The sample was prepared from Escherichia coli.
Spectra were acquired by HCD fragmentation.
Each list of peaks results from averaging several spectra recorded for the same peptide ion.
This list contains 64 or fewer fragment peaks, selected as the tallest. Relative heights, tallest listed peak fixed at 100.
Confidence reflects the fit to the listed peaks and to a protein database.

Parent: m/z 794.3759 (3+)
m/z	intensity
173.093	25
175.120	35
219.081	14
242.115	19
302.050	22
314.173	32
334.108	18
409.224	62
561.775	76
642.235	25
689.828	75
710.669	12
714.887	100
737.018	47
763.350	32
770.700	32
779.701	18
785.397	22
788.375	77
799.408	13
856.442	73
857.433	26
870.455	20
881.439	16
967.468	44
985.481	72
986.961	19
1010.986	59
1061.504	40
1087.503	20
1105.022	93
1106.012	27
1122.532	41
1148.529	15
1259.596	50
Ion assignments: 175.12 [y1] | 409.22 [y3] | 799.41 [y6] | 856.44 [y7] | 985.48 [y8] | 1122.53 [y9] | 561.78 [y9^2] | 870.46 [y14^2] | 967.47 [y16^2] | 1010.99 [y17^2] | 1061.50 [y18^2] | 1105.02 [y19^2] | 737.02 [y19^3] | 770.70 [y20^3] | 173.09 [b2] | 642.24 [b7] | 1259.60 [b12] | 763.35 [b14^2] | 986.96 [b18^2] | 242.12 [b3-18] | 788.38 [prec-18^3] | 857.43 [y7+i]
Assignment: ATSTSGDTLFQKHEGFKDAYR and a sodium ion in place of a proton (+21.982 Da), position not fixed by the fragments
P(correct): 99%